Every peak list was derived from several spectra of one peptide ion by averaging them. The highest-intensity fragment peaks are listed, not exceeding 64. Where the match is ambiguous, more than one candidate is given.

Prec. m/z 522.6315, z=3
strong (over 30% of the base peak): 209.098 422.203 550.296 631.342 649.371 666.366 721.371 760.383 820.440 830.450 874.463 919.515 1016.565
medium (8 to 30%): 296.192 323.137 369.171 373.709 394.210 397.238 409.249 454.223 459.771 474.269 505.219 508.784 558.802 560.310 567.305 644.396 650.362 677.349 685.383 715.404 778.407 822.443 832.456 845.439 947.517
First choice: HANVKPVVTSTVWK
Confidence: very high
Next best: n/a
Formula: C72H116N20O19; Bonds covered: 7 of 13
Peak annotations: 721.371 (y6) | 820.440 (y7) | 919.515 (y8) | 1016.565 (y9) | 508.784 (y9^2) | 209.098 (b2) | 323.137 (b3) | 422.203 (b4) | 550.296 (b5) | 373.709 (b7^2) | 558.802 (b11-18^2) | 394.210 (a4) | 296.192 (int. PVV) | 397.238 (int. PVVT)

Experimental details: Sampled organism(s): Zea mays. Dissociation method: CID.